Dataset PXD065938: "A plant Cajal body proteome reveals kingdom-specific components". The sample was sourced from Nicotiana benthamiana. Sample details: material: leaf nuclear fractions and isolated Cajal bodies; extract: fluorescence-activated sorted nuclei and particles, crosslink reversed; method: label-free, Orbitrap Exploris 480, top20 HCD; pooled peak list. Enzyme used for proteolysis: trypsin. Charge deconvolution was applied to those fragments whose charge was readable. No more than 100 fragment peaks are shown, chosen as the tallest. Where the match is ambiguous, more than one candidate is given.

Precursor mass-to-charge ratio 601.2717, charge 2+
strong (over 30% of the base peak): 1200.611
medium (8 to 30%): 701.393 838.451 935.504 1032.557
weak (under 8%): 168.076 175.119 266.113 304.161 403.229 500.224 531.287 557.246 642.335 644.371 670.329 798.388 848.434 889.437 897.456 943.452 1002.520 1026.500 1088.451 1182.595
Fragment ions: [(1088.45, "y9")]
Assignment: LGEDFSENYK
Confidence: 60%
Close rivals: other - 40%
Measured neutral mass: 1200.529 Da